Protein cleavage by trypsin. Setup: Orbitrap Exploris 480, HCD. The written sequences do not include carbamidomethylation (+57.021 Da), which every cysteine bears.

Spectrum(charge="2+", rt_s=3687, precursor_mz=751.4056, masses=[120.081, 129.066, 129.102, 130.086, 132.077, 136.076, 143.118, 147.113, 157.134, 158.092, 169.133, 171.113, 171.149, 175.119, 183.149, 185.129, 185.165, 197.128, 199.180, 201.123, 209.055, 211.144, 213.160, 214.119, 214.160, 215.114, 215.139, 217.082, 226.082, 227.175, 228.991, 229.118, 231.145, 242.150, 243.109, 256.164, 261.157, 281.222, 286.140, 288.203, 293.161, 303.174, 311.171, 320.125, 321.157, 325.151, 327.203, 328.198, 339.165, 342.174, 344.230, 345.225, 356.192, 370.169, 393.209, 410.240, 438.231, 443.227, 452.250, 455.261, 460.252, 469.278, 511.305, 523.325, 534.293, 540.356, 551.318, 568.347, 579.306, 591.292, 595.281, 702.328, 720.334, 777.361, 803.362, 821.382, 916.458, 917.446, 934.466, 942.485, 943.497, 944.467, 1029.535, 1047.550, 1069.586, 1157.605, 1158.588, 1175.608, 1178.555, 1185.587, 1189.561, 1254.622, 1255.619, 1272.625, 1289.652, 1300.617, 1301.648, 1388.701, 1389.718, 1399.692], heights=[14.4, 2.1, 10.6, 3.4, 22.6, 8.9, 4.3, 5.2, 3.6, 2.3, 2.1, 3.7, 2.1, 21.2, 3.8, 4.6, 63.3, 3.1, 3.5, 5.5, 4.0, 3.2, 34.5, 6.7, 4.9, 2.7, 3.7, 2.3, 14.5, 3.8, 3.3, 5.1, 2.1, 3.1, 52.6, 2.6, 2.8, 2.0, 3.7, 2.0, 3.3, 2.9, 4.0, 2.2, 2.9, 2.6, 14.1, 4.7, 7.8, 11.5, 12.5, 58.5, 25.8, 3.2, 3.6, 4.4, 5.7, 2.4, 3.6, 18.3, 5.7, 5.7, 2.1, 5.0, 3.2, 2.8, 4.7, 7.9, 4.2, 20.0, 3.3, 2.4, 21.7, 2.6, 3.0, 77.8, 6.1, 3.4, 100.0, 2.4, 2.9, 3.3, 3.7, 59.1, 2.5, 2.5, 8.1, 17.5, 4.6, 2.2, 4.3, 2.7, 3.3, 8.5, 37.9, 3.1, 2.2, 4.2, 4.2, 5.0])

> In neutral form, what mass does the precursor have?
That works out to 1500.797 Da: (m/z − 1.00728) × 2.

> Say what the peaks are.
175.12 (y1 +R), 288.20 (y2 +I), 345.23 (y3 +G), 460.25 (y4 +D), 591.29 (y5 +M), 720.33 (y6 +E), 821.38 (y7 +T), 934.47 (y8 +L), 1047.55 (y9 +L), 1175.61 (y10 +Q), 1289.65 (y11 +N), 213.16 (b2 +IV), 327.20 (b3 +N), 455.26 (b4 +Q), 568.35 (b5 +L), 158.09 (y1-17), 328.20 (y3-17), 443.23 (y4-17), 702.33 (y6-18), 916.46 (y8-18), 917.45 (y8-17), 1029.54 (y9-18), 1158.59 (y10-17), 579.31 (y10-18(2+)), 1272.63 (y11-17), 438.23 (b4-17), 551.32 (b5-17), 185.17 (a2), 143.12 (internal GI-28), 171.11 (internal GI), 197.13 (internal LT-18), 199.18 (internal LL-28), 214.12 (internal VN), 215.11 (internal NQ-28), 215.14 (internal LT), 227.18 (internal LL), 242.15 (internal QL), 243.11 (internal NQ), 286.14 (internal DGI), 342.17 (internal VNQ), 356.19 (internal NQL), 469.28 (internal NQLL)

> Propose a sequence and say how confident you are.
  IVNQLLTEMDGIR (confidence 0.99)

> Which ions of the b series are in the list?
b2, b3, b4 and b5.

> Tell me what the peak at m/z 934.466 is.
The annotation at m/z 934.466 is y8, which stands for the last 8 residues (LTEMDGIR), charge 1+.

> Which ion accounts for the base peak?
m/z 934.466, ion y8, the last 8 residues (LTEMDGIR), charge 1+.

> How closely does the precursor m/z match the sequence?
Using the theoretical m/z of 751.4058, one obtains an error of -0.2 ppm.